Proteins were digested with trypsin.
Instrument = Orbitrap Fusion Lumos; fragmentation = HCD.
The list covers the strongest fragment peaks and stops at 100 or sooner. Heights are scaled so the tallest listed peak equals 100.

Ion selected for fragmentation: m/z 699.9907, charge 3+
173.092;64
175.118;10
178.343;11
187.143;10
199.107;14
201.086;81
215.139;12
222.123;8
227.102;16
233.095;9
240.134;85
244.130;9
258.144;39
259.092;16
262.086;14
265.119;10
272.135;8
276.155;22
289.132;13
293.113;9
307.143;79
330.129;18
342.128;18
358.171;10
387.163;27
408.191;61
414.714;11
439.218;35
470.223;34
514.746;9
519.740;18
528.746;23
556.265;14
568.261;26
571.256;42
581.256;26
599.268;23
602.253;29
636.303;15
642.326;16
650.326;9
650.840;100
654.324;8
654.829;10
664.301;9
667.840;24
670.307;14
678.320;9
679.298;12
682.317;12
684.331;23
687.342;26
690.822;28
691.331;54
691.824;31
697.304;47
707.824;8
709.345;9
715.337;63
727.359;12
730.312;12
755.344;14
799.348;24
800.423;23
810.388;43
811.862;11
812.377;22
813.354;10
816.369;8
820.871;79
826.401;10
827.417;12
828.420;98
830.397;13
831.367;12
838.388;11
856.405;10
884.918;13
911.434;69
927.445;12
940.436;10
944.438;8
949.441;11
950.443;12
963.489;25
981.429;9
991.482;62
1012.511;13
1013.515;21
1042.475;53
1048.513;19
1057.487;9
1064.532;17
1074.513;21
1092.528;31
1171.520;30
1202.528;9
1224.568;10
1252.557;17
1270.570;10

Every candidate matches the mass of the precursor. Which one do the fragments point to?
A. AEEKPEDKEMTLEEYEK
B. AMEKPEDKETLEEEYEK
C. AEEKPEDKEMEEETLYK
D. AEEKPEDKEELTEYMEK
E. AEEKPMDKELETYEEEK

Which one? A, AEEKPEDKEMTLEEYEK. Tally of matched b and y ions: 17 for A, 5 for B, 13 for C, 13 for D and 7 for E.

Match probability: 99%
Fragment ions: 173.092 [a2+] | 201.086 [b2+] | 258.144 [y2-H2O+] | 276.155 [y2+] | 330.129 [b3+] | 342.128 [internal PED] | 439.218 [y3+] | 470.223 [internal KPED] | 519.740 [b9-H2O++] | 528.746 [b9++] | 568.261 [y4+] | 599.268 [internal PEDKE] | 679.298 [y5-H2O+] | 697.304 [y5+] | 707.824 [y11++] | 730.312 [internal PEDKEM] | 799.348 [b7+] | 810.388 [y6+] | 811.862 [y13-H2O++] | 820.871 [y13++] | 884.918 [y14++] | 911.434 [y7+] | 927.445 [b8+] | 940.436 [y15-H2O++] | 949.441 [y15++] | 1042.475 [y8+] | 1171.520 [y9+] | 1270.570 [b11-H2O+]